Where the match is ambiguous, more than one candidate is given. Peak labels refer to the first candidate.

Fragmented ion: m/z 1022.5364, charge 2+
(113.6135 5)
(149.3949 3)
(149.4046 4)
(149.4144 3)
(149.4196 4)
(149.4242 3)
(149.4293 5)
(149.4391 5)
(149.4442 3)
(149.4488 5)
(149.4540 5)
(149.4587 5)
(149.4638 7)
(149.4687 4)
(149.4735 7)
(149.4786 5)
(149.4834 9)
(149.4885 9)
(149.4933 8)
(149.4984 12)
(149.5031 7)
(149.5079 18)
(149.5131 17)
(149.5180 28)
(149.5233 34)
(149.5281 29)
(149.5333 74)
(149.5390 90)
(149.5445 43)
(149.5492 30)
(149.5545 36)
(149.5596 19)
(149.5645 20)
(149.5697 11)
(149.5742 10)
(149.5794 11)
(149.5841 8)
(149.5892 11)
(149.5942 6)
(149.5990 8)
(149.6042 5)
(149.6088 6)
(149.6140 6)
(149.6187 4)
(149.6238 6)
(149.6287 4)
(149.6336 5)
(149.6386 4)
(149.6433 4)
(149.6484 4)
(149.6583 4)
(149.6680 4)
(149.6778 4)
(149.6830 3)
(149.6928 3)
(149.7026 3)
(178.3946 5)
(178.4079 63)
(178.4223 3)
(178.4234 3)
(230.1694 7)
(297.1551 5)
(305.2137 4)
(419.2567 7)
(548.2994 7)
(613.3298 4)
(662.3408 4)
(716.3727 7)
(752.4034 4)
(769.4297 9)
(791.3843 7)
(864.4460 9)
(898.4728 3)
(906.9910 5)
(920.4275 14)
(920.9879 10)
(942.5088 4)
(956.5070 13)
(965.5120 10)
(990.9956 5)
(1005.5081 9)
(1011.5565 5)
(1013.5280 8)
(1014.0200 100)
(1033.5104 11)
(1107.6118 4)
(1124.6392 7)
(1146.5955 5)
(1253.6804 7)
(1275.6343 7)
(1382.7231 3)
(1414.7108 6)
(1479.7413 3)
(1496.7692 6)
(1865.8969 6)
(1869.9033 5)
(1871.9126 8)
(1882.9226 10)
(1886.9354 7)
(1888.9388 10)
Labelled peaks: 613.33 y6, 769.43 y7, 898.47 y8, 1011.56 y9, 1124.64 y10, 1253.68 y11, 1382.72 y12, 1496.77 y13, 419.26 b1, 548.30 b2, 662.34 b3, 791.38 b4, 920.43 b5, 1033.51 b6, 1146.60 b7, 1275.63 b8, 716.37 b9++, 864.45 b12++, 920.99 b13++, 956.51 b14++, 752.40 y7-NH3, 1107.61 y10-NH3, 1479.74 y13-NH3, 1414.71 b9-NH3, 1013.53 precursor-H2O++, 1014.02 precursor-NH3++, 297.16 internal-PAQ, 305.21 tag ion
Best candidate: (+304.21)-NENEEILERPAQLAN
P(correct): 0.99
Alternative assignments: none found
Mods: a TMTpro tag on the N-terminus | Calculated mass: 2043.0557 Da | Mass error: +1.2 ppm | Intensity explained: 25% | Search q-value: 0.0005 | Specificity: one end was not made by the enzyme | Order taken from the database: P10-Q12

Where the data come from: Sample: Homo sapiens. Proteins were proteolysed with trypsin. Spectra were acquired by HCD fragmentation; the instrument was Orbitrap Fusion Lumos.